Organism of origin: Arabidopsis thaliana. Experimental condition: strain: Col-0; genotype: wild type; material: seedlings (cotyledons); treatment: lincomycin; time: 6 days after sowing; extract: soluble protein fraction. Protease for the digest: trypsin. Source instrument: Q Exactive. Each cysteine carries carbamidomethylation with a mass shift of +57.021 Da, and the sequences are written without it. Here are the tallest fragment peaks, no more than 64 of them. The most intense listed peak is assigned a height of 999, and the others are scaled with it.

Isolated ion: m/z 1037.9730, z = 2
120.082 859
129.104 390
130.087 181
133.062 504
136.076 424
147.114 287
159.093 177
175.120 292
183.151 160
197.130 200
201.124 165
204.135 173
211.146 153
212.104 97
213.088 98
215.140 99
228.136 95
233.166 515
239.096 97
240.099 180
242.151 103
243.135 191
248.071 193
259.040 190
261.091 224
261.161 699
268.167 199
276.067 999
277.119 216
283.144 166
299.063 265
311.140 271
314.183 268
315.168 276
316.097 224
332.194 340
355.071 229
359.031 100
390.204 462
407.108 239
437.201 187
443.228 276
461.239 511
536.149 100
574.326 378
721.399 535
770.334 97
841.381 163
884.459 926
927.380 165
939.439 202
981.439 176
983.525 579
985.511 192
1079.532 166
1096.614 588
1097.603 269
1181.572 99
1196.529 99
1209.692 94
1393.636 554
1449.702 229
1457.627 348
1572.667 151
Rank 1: LFEIDPDGTVM(ox)AFADMMR (99%)
Modifications: oxidation on M11; Theoretical neutral mass: 2073.9210 Da; Explained intensity: 25%; Measured neutral mass: 2073.931 Da
What each peak is:
120.082,immonium F
175.120,y1
233.166,a2
261.161,b2
390.204,b3
437.201,y3
770.334,y6
841.381,y7
981.439,y17^2
1393.636,y13-CH4SO
1457.627,y13
1572.667,y14